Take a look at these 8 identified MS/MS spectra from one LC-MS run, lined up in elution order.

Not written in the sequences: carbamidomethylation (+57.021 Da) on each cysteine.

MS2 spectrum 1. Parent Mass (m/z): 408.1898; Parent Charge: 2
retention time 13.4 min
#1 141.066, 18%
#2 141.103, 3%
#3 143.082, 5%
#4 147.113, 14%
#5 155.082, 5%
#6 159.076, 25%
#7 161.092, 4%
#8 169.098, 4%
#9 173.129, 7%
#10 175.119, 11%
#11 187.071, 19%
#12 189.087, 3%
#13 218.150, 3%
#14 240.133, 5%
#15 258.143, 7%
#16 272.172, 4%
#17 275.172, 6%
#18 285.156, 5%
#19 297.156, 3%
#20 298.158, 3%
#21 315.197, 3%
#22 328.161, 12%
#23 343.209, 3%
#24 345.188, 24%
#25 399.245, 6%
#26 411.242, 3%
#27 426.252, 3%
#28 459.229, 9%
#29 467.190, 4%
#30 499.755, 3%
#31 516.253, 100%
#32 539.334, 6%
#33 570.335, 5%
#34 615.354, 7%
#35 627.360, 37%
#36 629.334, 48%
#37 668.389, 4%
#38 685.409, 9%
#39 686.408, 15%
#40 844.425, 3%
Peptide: HDDVMAK
Match probability: 90%
Close rivals: nothing close
Observed mass: 814.365 Da
Explained peaks:
y1+	147.113
b4+	467.190
y2+	218.150

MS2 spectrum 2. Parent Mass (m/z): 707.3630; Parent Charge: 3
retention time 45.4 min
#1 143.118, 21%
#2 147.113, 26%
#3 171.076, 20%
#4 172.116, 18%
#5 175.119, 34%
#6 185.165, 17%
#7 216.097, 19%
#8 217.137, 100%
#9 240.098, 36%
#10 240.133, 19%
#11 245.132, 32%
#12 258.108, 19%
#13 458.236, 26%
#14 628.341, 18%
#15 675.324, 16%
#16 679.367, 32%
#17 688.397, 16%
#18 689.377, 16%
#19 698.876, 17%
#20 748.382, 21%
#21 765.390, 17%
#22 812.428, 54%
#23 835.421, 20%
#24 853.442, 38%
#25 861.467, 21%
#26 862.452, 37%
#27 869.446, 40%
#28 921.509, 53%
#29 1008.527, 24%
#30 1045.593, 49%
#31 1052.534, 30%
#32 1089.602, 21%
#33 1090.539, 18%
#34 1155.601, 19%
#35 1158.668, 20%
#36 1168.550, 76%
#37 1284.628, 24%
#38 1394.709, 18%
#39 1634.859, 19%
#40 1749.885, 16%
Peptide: EQLDSSNSTIAILQTEKDK
Match probability: 90%
Close rivals: nothing close
Observed mass: 2119.067 Da
Explained peaks:
y9+	1045.593
b2-H2O+	240.098
y1+	147.113
y7+	861.467
y6+	748.382
y10+	1158.668
b2+	258.108
y15+	1634.859
y16+	1749.885

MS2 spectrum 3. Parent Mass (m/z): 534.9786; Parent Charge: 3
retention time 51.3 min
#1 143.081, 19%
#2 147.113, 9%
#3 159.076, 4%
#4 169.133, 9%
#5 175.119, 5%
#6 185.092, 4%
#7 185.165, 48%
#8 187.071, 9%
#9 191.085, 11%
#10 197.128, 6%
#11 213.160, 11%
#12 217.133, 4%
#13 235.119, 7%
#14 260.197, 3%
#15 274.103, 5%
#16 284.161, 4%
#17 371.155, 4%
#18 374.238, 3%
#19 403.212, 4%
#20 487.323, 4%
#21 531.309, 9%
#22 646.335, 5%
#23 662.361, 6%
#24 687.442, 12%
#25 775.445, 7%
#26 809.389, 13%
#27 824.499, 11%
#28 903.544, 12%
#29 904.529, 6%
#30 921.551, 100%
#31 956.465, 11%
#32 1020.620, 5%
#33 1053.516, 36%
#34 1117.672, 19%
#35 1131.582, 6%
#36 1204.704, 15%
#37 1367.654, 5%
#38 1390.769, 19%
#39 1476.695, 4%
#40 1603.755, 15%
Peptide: VLGESPVPHTVLNLK
Match probability: 99%
Close rivals: nothing close
Observed mass: 1601.914 Da
Explained peaks:
y8+	921.551
a2+	185.165
y13+	1390.769
y10+	1117.672
y11+	1204.704
y8-H2O+	903.544
y6+	687.442
b2+	213.160
y7+	824.499
int PV-CO	169.133
y1+	147.113
int GE	187.071
int PH	235.119
y8-NH3+	904.529
int PHTVLN	662.361
int PV	197.128
int GES	274.103
y9+	1020.620
int SP	185.092
y4+	487.323
int SPV	284.161
int GE-CO	159.076
int GESP	371.155
y2+	260.197
y3+	374.238
Further peaks fit a co-eluting peptide: SMQGFPFYDKPMR (3+), giving y1+ 175.119, y3+ 403.212, y4+ 531.309, y5+ 646.335, y7+ 956.465, y8+ 1053.516

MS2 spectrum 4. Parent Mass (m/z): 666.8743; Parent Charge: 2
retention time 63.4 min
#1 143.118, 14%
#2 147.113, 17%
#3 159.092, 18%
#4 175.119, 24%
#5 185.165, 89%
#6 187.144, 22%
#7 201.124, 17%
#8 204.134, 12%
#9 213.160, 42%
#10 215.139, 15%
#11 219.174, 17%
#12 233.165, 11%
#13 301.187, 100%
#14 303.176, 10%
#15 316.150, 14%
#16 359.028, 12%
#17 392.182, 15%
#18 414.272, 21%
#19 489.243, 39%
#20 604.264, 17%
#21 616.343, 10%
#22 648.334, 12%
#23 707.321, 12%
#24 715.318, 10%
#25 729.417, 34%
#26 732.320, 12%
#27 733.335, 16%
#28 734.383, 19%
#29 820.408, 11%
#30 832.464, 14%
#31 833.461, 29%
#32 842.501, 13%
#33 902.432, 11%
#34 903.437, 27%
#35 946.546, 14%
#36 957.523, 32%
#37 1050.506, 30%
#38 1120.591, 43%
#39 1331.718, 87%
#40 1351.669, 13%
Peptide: VLYDISEVLPGK
Match probability: 99%
Close rivals: nothing close
Observed mass: 1331.734 Da
Explained peaks:
y3+	301.187
a2+	185.165
y10+	1120.591
b2+	213.160
y7+	729.417
y9+	957.523
y4+	414.272
y1+	147.113
int IS	201.124
int LYD	392.182
int DIS	316.150
y8+	842.501
y2+	204.134
b7+	820.408

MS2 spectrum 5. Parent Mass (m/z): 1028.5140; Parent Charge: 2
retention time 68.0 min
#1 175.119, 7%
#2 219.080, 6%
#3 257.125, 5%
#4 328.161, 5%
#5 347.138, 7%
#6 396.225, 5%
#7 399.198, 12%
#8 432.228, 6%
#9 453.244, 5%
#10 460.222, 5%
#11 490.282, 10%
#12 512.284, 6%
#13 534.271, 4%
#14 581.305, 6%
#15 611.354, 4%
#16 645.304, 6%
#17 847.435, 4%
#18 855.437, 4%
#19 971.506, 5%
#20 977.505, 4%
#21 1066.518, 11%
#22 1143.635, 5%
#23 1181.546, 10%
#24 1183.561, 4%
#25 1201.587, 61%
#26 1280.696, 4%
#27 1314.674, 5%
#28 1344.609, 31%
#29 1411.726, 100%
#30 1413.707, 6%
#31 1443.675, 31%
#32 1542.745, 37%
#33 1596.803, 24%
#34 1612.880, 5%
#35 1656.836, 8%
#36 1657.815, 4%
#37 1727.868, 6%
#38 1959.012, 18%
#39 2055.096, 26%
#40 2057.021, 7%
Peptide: AM(+15.99)AGLGQPLPQEELDAMIR
Match probability: 99%
Close rivals: nothing close
Observed mass: 2055.013 Da
Explained peaks:
y12+	1411.726
y10+	1201.587
y14+	1596.803
y4+	490.282
y1+	175.119
b4+	347.138
b7+	645.304
a5+	432.228
b7-CH4SO+	581.305
b2+	219.080
b5-CH4SO+	396.225
b5+	460.222
b6-CH4SO+	453.244
y11+	1314.674
y7+	847.435
b9+	855.437

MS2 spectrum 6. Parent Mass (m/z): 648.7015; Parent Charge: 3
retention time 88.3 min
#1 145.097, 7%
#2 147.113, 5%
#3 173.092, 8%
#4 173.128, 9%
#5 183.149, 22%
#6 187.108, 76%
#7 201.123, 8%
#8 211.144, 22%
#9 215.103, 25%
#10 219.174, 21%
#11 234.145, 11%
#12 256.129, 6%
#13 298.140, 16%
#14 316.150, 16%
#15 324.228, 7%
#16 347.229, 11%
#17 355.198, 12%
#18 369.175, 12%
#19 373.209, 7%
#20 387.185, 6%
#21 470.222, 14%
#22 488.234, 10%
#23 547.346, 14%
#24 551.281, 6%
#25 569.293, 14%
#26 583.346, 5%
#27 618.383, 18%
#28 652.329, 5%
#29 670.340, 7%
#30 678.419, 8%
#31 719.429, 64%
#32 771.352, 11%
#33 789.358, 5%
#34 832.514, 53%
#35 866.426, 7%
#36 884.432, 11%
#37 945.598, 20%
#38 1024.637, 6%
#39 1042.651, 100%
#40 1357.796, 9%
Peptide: DVTATVDSLPLITASILSK
Match probability: 99%
Close rivals: nothing close
Observed mass: 1943.083 Da
Explained peaks:
y10+	1042.651
a2+	187.108
y7+	719.429
y8+	832.514
b2+	215.103
int LP-CO	183.149
int LP	211.144
y9+	945.598
y6+	618.383
b3+	316.150
b3-H2O+	298.140
y5+	547.346
b6-H2O+	569.293
b5-H2O+	470.222
b4-H2O+	369.175
b8-H2O+	771.352
y2+	234.145
b9-H2O+	884.432
y3+	347.229
b5+	488.234
y13+	1357.796
int VT-CO	173.128
int VT	201.123
int TA	173.092
int LPL	324.228
int TA-CO	145.097
int VTAT	373.209
b4+	387.185
y10-H2O+	1024.637
int PLITAS	583.346
y1+	147.113
b8+	789.358

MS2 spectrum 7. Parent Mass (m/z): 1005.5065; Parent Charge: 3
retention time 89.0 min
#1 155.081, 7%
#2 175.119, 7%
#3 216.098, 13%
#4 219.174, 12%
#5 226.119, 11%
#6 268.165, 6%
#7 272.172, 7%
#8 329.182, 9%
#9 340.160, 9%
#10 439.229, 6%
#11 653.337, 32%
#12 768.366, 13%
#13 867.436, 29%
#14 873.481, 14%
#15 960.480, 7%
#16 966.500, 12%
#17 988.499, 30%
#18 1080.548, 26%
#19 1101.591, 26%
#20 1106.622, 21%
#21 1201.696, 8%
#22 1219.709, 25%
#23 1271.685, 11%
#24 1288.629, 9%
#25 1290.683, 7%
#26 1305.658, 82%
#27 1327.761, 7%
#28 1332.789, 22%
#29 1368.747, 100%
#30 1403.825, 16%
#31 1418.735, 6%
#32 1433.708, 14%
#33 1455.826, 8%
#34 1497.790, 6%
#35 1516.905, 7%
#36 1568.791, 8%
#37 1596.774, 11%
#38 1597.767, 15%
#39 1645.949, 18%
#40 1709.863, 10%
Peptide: TNLVTFFHTDLSGYLPQNVVDSFFPR
Match probability: 99%
Close rivals: nothing close
Observed mass: 3013.498 Da
Explained peaks:
y11+	1305.658
y5+	653.337
y7+	867.436
y9+	1080.548
b14+ 13C	1597.767
b13+	1433.708
y6+	768.366
b2+	216.098
y8+	966.500
b14+	1596.774
int PQ	226.119
b15+	1709.863
int PQN	340.160
y11-NH3+	1288.629
b3+	329.182
y1+	175.119
y2+	272.172
int PQNV	439.229
y12+	1418.735
Further peaks fit a co-eluting peptide: LLLLDLSHNSLLALEPGILDTANVEALR (3+), giving y8+ 873.481, y9+ 988.499, y10+ 1101.591, b10+ 1106.622, b11+ 1219.709, b12+ 1332.789, y13+ 1368.747, b13+ 1403.825, y14+ 1497.790, b14+ 1516.905, b15+ 1645.949

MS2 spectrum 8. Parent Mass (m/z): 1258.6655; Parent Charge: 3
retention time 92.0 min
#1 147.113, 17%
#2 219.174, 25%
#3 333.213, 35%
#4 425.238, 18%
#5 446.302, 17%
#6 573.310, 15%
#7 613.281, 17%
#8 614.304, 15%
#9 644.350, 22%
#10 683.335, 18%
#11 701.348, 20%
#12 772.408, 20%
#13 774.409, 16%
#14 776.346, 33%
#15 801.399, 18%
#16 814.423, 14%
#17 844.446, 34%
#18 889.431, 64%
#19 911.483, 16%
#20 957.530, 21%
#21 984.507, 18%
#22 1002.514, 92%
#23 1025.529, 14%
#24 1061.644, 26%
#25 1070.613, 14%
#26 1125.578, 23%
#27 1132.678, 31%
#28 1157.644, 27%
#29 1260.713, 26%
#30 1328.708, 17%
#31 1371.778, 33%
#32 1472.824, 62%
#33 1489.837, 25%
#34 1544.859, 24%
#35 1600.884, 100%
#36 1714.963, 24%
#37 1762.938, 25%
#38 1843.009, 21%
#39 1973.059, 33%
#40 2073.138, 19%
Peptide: DPETGLYLLPLSSTQSPLVDSATQQAFQNLLLSVK
Match probability: 90%
Close rivals: nothing close
Observed mass: 3772.975 Da
Explained peaks:
b9+	1002.514
b8+	889.431
y13-NH3+	1472.824
y3+	333.213
y12-NH3+	1371.778
b7+	776.346
y10+	1132.678
y9+	1061.644
y16+	1762.938
y13+	1489.837
b9-H2O+	984.507
int PLVD	425.238
y4+	446.302
b6+	613.281
y1+	147.113
Further peaks fit a co-eluting peptide: AGTLTVEELGATLTSLLAQAQAQAR (2+), giving y5+ 573.310, y6+ 644.350, y7+ 772.408, b8+ 801.399

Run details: Organism of origin: Homo sapiens. The proteins were cleaved with trypsin.